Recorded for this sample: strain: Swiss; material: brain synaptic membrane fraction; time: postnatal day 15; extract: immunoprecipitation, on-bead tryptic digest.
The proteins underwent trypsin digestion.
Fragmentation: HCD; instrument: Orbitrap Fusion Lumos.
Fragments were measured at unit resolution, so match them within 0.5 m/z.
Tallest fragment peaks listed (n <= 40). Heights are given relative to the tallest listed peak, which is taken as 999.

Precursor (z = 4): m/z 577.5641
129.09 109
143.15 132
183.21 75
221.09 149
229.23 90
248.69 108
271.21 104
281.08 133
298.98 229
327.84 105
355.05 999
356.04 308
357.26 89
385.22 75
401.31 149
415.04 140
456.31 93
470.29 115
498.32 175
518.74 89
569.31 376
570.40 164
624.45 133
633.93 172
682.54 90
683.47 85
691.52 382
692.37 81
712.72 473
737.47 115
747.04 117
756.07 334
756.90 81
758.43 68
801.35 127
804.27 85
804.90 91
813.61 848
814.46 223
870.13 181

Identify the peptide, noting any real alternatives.
VKEVLLDEDDDLWIALRHK
Chance of being right: 99%

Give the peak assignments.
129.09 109 y1-H2O
143.15 132 unassigned
183.21 75 unassigned
221.09 149 unassigned
229.23 90 unassigned
248.69 108 unassigned
271.21 104 unassigned
281.08 133 unassigned
298.98 229 unassigned
327.84 105 unassigned
355.05 999 unassigned
356.04 308 unassigned
357.26 89 unassigned
385.22 75 unassigned
401.31 149 unassigned
415.04 140 unassigned
456.31 93 b4
470.29 115 unassigned
498.32 175 unassigned
518.74 89 unassigned
569.31 376 b5
570.40 164 b5 13C
624.45 133 y5
633.93 172 y10 2+
682.54 90 b6
683.47 85 unassigned
691.52 382 y11 2+
692.37 81 unassigned
712.72 473 unassigned
737.47 115 y6
747.04 117 y12-H2O 2+
756.07 334 y12 2+
756.90 81 unassigned
758.43 68 unassigned
801.35 127 unassigned
804.27 85 unassigned
804.90 91 unassigned
813.61 848 y13 2+
814.46 223 unassigned
870.13 181 y14 2+

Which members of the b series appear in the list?
b4, b5 and b6.

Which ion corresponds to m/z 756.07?
m/z 756.07: y12 2+, the last 12 residues (EDDDLWIALRHK), charge 2+.